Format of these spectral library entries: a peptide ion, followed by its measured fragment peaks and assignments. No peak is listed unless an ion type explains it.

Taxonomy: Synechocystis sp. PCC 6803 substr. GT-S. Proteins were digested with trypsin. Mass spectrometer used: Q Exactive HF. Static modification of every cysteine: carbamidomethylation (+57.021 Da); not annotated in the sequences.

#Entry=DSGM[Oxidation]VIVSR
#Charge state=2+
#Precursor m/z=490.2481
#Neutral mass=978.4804
m/z	rel. int.	assignment
262.151	40	y2
361.218	31	y3
458.248	38	p-64^2+
474.306	86	y4
573.372	100	y5
Estimated confidence: 99%

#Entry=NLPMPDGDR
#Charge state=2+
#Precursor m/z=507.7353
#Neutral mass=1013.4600
m/z	rel. int.	assignment
86.097	100	L/I immonium
87.056	6	a1
88.039	5	D immonium
112.087	2	R-17 immonium
175.119	18	y1
200.139	67	a2
228.134	15	b2
280.128	4	y5^2+
325.189	3	b3
347.167	12	y3
394.174	15	y7^2+
559.246	45	y5
690.284	6	y6
787.338	61	y7
Estimated confidence: 95%

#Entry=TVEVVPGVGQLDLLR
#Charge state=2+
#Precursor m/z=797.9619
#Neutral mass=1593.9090
m/z	rel. int.	assignment
155.081	1	int PG
173.128	10	a2
175.119	5	y1
183.113	2	b2-18
201.123	18	b2
229.118	12	int VE
254.149	1	int VPG
312.155	1	b3-18
328.187	7	int VEV
330.165	32	b3
401.239	7	a4
401.284	2	y3
411.223	11	b4-18
429.234	45	b4
500.308	4	a5
510.291	8	b5-18
528.302	7	b5
534.313	19	y10^2+
583.847	2	y11^2+
814.480	8	y7
970.571	4	y9
1067.620	100	y10
1166.691	11	y11
1265.761	1	y12
1266.756	1	y12 M+1
1394.802	4	y13
Estimated confidence: 99%